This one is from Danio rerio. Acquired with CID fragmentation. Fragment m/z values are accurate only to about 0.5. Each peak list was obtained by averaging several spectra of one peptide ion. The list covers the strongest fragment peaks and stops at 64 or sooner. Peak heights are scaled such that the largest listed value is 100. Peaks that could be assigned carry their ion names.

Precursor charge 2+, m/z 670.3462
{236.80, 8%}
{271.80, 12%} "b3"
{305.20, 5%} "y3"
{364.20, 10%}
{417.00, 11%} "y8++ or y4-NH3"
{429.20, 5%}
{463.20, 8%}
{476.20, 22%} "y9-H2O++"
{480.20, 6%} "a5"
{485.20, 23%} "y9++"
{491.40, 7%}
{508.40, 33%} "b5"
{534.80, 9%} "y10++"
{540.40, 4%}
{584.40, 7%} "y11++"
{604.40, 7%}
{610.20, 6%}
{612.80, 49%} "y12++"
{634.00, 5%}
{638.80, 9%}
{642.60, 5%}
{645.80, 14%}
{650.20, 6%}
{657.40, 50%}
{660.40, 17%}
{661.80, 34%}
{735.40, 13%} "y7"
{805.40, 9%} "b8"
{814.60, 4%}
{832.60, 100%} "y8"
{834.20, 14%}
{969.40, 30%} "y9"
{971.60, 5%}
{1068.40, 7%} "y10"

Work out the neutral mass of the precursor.
Evaluating 2 × (m/z − 1.00728) gives 1338.678 Da.

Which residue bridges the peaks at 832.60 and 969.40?
With a residue mass of 137.06, histidine (H) matches the gap of 136.80.

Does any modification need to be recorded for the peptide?
No, none.

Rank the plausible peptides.
DGVVHPSLTESAK
Assignment confidence: 0.99

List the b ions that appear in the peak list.
b3, b5 and b8.

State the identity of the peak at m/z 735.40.
The peak at m/z 735.40 is assigned to y7, which represents the last 7 residues (SLTESAK), charge 1+.

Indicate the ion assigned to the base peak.
mz=832.60; ion=y8; description=the last 8 residues (PSLTESAK), charge 1+

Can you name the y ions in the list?
y3, y7, y8, y9, y10, y11 and y12.